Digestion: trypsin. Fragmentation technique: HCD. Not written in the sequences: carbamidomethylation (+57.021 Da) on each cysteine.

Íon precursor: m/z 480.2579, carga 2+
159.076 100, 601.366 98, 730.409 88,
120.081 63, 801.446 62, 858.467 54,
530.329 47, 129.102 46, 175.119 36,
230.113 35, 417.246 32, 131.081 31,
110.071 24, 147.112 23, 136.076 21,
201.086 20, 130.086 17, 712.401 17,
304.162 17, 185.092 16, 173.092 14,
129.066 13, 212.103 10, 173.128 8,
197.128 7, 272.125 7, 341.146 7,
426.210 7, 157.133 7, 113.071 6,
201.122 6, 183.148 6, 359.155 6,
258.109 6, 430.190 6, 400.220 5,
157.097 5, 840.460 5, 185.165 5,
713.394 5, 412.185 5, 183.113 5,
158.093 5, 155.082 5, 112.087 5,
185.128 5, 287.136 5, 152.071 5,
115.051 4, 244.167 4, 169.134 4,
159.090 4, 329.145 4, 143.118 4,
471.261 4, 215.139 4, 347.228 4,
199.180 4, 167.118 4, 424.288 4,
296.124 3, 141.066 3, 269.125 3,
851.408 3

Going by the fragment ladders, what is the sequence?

The neutral mass calculated from the precursor m/z 480.2579 and charge 2+ is 958.501 Da.

y series (read from the C-terminus; start 19.018, water plus a proton):
y1 175.119: +156.101 = R
y2 304.162: +129.043 = E
y3 417.246: +113.084 = L/I
y4 530.329: +113.083 = L/I
y5 601.366: +71.037 = A
y6 730.409: +129.043 = E
y7 801.446: +71.037 = A
y8 858.467: +57.021 = G
The whole peptide (MH+) lies 101.04 above the last y ion, matching T

b series, reading in from the N-terminus, initial value a proton (1.007):
b2 159.076: +158.069 = a mass that would fit A + S, or G + T
b3 230.113: +71.037 = A
b4 359.155: +129.042 = E
b5 430.190: +71.035 = A

Calculated mass 958.508 Da; matched peptide TGAEALLER. The steps do not tell L from I, so the letters chosen there are not shown by the ladders.

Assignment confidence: very likely, 90%
Fragment matches:
imm. R-17 112.087
int(GA) 129.066
a2 131.081
b2-18 141.066
int(AL-28) 157.133
y1-17 158.093
b2 159.076
int(AE-28) 173.092
y1 175.119
int(AL) 185.128
int(AE) 201.086
b3-18 212.103
b3 230.113
int(GAE) 258.109
int(AEA) 272.125
y2-17 287.136
y2 304.162
int(GAEA) 329.145
b4-18 341.146
b4 359.155
y3-17 400.220
b5-18 412.185
y3 417.246
b5 430.190
precursor-18(2+) 471.261
y4 530.329
y5 601.366
y6-18 712.401
y6 730.409
y7 801.446
y8-18 840.460
y8 858.467